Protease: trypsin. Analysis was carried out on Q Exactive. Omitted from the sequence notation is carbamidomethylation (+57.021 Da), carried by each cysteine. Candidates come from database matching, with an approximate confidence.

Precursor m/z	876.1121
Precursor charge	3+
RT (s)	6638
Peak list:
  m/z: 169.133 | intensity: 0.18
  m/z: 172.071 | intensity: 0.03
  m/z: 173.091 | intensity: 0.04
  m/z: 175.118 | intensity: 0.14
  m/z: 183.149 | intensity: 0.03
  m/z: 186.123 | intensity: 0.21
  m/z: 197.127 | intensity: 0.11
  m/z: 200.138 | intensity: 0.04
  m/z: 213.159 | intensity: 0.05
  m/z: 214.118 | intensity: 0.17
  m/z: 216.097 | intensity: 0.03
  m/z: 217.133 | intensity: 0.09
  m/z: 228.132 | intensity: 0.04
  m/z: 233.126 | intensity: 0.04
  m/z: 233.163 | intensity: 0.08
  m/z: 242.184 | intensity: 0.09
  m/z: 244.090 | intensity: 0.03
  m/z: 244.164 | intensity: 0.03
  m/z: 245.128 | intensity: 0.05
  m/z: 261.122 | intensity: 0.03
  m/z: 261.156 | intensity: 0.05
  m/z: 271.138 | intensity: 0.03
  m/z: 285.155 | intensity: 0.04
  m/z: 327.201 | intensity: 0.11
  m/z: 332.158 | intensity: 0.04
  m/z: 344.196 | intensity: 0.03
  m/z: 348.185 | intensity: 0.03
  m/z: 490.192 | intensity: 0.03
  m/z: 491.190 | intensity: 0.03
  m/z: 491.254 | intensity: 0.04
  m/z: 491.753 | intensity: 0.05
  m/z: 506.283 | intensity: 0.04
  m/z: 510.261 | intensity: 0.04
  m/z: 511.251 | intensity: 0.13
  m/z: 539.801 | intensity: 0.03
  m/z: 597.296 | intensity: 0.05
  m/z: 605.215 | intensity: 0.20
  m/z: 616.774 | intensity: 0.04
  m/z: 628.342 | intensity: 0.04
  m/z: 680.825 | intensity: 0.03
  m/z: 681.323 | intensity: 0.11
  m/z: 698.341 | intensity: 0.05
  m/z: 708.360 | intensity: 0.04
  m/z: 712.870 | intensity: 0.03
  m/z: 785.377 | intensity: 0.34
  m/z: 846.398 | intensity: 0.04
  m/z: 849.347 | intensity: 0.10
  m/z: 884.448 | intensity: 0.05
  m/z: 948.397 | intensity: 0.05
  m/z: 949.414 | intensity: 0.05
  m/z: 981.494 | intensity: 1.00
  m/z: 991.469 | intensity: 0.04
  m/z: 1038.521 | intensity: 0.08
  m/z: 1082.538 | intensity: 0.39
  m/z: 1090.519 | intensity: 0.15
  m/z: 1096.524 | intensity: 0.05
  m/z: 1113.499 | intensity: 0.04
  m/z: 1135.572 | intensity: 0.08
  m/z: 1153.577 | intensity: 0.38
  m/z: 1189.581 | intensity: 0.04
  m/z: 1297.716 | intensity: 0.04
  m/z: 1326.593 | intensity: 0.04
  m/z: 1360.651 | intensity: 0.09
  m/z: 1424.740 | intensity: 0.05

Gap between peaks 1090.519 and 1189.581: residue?
Here the gap is 99.062, a match for valine (V) with its residue mass of 99.068.

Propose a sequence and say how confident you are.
{"IKPYNDDPFVGNLATPVSTSSFTR": "99%"}

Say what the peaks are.
internal-PV-CO: 169.133
internal-GN: 172.071
internal-AT: 173.091
y1: 175.118
internal-PV: 197.127
internal-NL-CO: 200.138
internal-PF-CO: 217.133
internal-NL: 228.132
internal-PY-CO: 233.126
b2: 242.184
internal-PF: 245.128
internal-PY: 261.122
internal-VGN: 271.138
internal-GNL: 285.155
internal-PFV: 344.196
internal-PYND: 490.192
y9++: 491.254
y9++ isotope: 491.753
y4: 510.261
y5: 597.296
internal-PYNDD: 605.215
internal-PFVGNL: 628.342
b12++: 680.825
y6-NH3: 681.323
y6: 698.341
y7: 785.377
b7: 846.398
y8: 884.448
y9: 981.494
y10: 1082.538
b9: 1090.519
y11-H2O: 1135.572
y11: 1153.577
b10: 1189.581
b12: 1360.651

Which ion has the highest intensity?
You are looking at y9 at m/z 981.494, which corresponds to the last 9 residues (PVSTSSFTR), charge 1+.

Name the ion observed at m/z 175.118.
Assignment for m/z 175.118: y1, i.e. the last residue (R), charge 1+.

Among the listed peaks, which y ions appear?
y1, y4, y5, y6, y7, y8, y9, y10 and y11.

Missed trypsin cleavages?
No missed cleavages.